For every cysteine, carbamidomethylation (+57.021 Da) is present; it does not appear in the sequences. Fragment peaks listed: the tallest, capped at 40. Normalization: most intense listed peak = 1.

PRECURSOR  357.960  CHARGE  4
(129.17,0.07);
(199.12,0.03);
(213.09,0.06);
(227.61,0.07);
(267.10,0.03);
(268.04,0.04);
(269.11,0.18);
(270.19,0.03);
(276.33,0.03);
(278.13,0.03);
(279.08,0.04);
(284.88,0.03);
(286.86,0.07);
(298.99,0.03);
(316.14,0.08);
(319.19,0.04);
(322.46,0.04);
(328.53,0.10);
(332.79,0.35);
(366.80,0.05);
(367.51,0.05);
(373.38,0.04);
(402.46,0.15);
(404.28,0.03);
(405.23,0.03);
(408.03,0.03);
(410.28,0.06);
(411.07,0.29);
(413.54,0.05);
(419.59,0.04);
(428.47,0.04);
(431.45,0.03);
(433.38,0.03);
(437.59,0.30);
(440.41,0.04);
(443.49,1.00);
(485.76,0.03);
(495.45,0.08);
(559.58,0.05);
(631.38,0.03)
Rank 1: TPIKDAATGAVKEK
Estimated confidence: 99%
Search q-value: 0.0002
Protein: Very long-chain specific acyl-CoA dehydrogenase, mitochondrial (Acadvl, P50544)
Residues: 266-279
Species: Mus musculus
Precursor neutral mass: 1427.811 Da
Residues the ladder does not order: I3-K4, G9-V11, K12-K14
Fragment annotation: b2 199.12, y6²⁺ 316.14, y7²⁺ 366.80, y8²⁺ 402.46, y3 404.28, y12³⁺ 411.07, y9²⁺ 437.59, b4 440.41, y13³⁺ 443.49, y10²⁺ 495.45, y6 631.38

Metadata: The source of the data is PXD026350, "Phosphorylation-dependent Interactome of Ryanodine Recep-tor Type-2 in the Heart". Species sampled: Mus musculus. Recorded for this sample: material: heart ventricle lysate. Digestion was done with trypsin. MS instrument: LTQ Orbitrap Discovery | fragmentation: CID. Low-resolution MS/MS; allow 0.5 m/z on fragment masses.